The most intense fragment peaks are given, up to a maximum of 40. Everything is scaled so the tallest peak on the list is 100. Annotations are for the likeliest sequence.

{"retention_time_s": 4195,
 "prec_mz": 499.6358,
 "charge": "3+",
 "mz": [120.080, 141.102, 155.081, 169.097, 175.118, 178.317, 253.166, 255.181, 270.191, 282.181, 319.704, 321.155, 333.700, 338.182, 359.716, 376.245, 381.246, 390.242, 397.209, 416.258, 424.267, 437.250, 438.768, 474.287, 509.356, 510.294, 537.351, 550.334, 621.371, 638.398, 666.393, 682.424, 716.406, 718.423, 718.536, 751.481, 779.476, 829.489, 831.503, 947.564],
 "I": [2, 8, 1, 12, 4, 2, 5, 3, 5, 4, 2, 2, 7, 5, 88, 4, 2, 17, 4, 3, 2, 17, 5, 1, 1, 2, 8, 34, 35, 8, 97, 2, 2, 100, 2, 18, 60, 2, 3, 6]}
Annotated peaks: 718.423 (y6), 666.393 (b6), 359.716 (y6^2+), 779.476 (b7), 621.371 (y5), 550.334 (y4), 751.481 (a7), 437.250 (y3), 390.242 (b7^2+), 169.097 (internal PA), 537.351 (b5), 638.398 (a6), 141.102 (internal PA-CO), 333.700 (b6^2+), 947.564 (b9), 338.182 (y2), 253.166 (b2-NH3), 438.768 (b8^2+), 270.191 (b2), 282.181 (internal LPA), 175.118 (y1), 397.209 (internal PGLE), 416.258 (y7^2+), 831.503 (y7), 510.294 (internal PGLEL), 321.155 (y2-NH3), 424.267 (b4), 381.246 (internal PAIV), 509.356 (a5), 474.287 (b9^2+), 155.081 (internal PG)
Peptide call: IRPGLELPAIVYR, probability 99%
Calculated monoisotopic mass: 1495.8875 Da; Error: -1.3 ppm; Backbone bonds with an ion: 10 of 12; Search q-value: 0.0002; Neutral mass: 1495.886 Da; Order not shown by the fragments: I1-R2, P3-G4

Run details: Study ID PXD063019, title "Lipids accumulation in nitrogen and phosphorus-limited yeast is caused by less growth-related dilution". Species in the dataset: Yarrowia lipolytica and Rhodotorula toruloides. Recorded for this sample: strain: IFO0880; material: cells; method: label-free data-dependent acquisition, Orbitrap Fusion Lumos. Enzymatic digestion was performed using trypsin. The fragmentation method was HCD.